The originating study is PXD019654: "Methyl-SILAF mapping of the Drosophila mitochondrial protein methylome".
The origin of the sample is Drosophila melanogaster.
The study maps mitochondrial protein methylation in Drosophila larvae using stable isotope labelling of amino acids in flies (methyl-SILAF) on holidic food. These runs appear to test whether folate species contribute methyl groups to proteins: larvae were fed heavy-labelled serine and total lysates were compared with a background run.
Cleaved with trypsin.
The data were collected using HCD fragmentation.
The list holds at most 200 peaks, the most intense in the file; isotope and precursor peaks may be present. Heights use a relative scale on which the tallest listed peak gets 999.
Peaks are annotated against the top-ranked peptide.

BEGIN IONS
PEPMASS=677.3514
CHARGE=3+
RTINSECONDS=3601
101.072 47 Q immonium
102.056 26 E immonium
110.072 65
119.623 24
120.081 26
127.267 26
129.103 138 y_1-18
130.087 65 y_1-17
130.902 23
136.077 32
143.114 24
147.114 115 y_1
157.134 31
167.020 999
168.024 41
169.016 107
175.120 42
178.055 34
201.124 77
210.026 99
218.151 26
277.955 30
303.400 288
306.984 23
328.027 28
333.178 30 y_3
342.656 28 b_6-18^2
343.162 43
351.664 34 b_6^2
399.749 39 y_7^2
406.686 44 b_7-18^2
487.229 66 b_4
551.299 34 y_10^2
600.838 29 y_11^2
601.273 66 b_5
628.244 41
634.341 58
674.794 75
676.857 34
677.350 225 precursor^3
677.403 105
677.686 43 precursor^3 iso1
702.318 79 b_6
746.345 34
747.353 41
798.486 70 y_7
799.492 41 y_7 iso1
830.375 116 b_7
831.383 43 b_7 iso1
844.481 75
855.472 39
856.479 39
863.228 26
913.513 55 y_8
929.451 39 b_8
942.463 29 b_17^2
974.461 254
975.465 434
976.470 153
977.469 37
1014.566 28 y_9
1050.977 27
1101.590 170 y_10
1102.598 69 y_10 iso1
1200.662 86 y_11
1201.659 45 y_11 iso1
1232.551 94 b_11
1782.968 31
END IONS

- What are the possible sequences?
  RSQDNTQVSTDVRPIGEK (confident)

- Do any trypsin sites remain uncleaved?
  1; cleavage was missed after R1.

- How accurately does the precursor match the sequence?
  Compared with the calculated m/z (677.3469), the error amounts to +6.7 ppm.

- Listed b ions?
  b4, b5, b6, b7, b8, b11 and b17.